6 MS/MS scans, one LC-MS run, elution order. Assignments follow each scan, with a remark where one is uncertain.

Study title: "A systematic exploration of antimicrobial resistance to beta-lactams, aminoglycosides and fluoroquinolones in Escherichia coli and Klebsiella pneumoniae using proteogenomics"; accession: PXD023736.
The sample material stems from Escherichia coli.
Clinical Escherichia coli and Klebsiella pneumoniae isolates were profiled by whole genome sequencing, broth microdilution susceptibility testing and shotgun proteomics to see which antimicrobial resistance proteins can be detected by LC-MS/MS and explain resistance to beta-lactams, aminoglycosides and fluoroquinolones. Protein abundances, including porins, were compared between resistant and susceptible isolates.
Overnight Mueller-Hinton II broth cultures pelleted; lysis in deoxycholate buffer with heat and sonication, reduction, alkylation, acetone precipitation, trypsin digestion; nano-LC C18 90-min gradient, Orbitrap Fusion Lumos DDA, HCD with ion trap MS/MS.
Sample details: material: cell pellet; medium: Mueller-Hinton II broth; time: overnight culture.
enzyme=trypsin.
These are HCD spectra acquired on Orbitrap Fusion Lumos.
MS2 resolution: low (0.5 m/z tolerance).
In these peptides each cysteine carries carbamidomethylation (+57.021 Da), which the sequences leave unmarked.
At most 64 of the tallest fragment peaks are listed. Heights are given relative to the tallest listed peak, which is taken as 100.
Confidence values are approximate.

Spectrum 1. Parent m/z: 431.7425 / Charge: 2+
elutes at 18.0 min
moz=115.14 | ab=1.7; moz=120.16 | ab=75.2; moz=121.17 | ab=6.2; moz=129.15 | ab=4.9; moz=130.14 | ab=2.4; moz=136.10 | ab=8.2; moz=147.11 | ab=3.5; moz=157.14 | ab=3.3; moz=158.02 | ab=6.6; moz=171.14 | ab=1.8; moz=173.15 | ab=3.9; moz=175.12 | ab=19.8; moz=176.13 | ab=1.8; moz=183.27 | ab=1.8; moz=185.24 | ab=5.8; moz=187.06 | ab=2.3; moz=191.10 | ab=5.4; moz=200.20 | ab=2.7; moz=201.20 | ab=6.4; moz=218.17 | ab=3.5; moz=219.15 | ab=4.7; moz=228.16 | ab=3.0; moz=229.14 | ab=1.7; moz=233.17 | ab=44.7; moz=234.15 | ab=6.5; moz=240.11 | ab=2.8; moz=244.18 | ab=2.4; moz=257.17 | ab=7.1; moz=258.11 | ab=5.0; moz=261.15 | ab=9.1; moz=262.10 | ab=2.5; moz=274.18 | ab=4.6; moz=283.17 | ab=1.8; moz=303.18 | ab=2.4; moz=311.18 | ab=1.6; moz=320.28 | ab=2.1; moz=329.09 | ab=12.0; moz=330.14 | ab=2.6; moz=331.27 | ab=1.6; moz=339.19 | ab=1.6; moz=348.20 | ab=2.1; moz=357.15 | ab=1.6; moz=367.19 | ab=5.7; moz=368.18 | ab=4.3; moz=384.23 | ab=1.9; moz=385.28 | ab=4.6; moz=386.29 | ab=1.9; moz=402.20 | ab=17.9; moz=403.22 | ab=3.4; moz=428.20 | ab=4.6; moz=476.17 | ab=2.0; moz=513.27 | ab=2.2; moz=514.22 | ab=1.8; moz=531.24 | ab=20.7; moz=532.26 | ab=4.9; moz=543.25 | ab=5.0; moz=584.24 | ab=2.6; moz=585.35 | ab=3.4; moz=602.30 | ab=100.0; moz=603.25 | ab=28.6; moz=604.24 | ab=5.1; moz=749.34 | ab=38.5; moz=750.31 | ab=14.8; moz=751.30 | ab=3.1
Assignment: LFAEQVR
Confidence: 0.98
Alternatives: none
Calculated monoisotopic mass: 861.4709 Da; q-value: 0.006; Measured neutral mass: 861.470 Da
Labelled peaks:
120.16 immonium F
157.14 y1-H2O
158.02 y1-NH3
175.12 y1
233.17 a2
261.15 b2
274.18 y2
385.28 y3-NH3
402.20 y3
403.22 y3 iso1
513.27 y4-H2O
531.24 y4
532.26 y4 iso1
584.24 y5-H2O
585.35 y5-NH3
602.30 y5
603.25 y5 iso1
749.34 y6
750.31 y6 iso1

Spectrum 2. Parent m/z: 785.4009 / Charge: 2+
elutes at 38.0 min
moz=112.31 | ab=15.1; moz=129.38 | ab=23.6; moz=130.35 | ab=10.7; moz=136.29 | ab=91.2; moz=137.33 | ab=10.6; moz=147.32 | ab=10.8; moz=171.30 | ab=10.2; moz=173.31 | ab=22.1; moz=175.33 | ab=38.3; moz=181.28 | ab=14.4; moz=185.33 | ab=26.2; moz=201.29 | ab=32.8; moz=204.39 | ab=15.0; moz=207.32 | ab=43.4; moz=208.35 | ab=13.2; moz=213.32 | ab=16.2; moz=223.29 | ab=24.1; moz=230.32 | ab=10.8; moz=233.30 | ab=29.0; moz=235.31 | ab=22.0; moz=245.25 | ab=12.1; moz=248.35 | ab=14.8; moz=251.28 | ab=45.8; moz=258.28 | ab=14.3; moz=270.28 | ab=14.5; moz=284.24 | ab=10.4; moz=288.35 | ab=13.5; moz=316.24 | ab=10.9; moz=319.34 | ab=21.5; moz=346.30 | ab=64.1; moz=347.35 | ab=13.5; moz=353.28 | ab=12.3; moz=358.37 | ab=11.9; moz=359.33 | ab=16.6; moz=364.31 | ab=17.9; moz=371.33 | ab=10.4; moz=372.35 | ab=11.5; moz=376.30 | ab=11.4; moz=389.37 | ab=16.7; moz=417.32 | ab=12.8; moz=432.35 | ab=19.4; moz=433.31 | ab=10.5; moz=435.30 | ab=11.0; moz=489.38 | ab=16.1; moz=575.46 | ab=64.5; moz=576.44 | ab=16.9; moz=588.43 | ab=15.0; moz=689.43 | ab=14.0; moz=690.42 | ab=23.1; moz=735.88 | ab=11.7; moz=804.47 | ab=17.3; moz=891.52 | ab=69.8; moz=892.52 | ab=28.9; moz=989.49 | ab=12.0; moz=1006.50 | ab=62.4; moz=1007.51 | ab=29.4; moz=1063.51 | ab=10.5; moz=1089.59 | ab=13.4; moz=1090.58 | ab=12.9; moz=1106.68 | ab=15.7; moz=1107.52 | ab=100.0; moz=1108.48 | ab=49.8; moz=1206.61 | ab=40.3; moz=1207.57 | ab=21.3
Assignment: unknown
Measured neutral mass: 1568.787 Da

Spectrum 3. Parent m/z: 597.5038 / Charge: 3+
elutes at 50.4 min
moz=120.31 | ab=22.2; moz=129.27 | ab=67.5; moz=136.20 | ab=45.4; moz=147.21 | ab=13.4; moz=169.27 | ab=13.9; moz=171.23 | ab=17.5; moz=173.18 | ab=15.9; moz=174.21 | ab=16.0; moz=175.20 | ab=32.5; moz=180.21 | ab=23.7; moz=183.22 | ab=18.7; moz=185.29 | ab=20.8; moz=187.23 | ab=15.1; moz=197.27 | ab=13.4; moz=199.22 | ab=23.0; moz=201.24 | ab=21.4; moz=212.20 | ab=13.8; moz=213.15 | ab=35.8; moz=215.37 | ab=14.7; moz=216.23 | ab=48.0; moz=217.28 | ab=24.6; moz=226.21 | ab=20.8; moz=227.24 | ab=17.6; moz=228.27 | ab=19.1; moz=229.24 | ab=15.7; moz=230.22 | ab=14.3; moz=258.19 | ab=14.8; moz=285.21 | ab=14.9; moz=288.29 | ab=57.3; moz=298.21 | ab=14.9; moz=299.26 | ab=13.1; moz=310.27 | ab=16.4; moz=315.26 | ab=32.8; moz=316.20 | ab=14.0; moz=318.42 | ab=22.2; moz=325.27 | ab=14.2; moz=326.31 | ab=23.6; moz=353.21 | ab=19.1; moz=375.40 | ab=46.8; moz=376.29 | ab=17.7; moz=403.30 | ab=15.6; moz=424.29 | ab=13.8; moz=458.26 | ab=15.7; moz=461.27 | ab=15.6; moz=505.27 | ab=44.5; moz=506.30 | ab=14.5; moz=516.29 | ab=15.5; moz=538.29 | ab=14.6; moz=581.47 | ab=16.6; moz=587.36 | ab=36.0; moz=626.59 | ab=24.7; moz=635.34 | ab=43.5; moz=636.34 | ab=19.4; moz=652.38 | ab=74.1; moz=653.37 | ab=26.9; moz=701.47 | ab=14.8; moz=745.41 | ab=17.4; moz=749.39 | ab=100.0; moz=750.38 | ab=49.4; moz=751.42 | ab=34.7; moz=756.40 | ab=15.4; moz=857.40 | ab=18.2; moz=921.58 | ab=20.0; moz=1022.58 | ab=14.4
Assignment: no reliable match
Measured neutral mass: 1789.490 Da

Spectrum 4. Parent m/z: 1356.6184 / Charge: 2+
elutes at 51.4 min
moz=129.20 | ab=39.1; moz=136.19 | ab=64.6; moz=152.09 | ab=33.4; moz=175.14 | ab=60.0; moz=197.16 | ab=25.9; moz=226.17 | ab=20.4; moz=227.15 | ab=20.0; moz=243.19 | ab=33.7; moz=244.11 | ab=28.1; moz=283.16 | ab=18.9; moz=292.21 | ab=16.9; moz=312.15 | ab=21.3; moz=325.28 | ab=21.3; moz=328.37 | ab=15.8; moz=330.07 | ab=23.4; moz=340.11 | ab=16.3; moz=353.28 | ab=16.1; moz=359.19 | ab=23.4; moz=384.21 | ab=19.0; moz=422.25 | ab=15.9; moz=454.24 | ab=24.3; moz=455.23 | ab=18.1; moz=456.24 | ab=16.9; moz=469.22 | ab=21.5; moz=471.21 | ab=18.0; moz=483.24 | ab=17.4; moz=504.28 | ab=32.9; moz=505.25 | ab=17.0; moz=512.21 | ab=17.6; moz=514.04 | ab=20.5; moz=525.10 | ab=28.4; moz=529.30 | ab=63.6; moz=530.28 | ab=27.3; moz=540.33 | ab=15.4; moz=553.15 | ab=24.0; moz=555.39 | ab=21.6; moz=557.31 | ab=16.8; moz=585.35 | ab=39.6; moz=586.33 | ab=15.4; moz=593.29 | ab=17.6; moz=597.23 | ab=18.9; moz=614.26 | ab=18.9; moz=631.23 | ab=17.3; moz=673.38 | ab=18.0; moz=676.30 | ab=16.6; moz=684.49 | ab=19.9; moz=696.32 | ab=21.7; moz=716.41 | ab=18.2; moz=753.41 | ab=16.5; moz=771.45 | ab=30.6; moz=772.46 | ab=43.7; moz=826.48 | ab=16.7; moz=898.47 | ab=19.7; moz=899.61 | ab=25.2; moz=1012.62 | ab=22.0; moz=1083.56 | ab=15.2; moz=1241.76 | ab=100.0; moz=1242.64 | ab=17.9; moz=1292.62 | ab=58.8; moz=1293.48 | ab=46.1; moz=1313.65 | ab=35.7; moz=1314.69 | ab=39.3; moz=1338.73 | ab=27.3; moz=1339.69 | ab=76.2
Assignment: none found
Measured neutral mass: 2711.222 Da

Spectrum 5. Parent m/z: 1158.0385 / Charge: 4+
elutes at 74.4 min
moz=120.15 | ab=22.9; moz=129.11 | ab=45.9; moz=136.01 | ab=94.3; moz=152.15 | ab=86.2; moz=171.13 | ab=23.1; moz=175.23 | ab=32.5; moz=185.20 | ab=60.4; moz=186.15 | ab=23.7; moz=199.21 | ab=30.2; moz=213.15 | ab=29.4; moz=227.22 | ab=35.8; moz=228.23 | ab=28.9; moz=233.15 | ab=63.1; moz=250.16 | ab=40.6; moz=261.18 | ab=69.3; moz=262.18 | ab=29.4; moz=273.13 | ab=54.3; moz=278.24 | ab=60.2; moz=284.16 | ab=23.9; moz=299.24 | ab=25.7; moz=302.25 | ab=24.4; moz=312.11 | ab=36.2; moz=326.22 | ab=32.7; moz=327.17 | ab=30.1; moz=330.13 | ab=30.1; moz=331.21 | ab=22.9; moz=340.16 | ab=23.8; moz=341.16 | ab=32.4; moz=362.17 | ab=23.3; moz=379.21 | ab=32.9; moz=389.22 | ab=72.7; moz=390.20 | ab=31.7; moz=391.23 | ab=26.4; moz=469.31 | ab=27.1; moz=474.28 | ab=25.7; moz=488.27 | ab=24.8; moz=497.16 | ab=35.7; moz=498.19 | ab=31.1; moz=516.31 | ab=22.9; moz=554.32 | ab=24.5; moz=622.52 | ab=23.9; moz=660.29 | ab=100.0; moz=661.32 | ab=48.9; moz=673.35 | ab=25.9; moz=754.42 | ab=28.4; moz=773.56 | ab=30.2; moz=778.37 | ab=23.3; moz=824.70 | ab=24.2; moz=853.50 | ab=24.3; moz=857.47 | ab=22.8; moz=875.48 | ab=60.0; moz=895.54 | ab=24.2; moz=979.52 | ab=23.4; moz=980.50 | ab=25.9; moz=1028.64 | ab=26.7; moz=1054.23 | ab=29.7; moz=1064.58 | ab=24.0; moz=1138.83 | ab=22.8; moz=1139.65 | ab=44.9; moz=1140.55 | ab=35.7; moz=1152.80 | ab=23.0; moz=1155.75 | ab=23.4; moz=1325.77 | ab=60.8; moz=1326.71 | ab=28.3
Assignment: no confident match
Measured neutral mass: 4628.125 Da

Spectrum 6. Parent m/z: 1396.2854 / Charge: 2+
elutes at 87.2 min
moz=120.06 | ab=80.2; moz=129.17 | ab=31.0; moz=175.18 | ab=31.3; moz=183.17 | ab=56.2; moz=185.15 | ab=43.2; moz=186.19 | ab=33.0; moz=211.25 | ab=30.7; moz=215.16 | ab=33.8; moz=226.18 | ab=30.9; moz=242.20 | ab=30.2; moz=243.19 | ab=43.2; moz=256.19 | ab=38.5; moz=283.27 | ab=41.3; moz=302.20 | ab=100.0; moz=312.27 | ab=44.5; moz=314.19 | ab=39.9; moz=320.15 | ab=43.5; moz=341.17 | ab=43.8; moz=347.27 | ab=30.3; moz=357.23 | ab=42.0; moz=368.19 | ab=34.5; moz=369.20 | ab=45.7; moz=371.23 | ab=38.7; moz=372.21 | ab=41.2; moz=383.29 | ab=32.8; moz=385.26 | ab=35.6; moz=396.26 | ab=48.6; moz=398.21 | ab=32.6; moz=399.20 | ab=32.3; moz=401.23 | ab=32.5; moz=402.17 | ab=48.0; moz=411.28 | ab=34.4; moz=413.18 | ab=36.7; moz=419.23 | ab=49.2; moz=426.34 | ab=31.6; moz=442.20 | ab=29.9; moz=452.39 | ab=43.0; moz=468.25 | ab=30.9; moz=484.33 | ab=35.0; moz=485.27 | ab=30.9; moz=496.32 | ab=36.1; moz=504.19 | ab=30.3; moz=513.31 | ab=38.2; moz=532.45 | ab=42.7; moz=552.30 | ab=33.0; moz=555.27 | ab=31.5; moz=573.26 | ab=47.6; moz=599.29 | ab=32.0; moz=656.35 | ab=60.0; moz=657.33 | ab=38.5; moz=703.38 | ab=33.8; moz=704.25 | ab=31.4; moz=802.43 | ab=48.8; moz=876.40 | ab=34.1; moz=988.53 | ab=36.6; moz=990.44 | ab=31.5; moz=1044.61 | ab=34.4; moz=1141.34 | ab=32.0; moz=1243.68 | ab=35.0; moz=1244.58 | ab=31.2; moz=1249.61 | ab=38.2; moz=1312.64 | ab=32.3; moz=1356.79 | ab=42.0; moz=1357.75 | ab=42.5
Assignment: not identified
Measured neutral mass: 2790.556 Da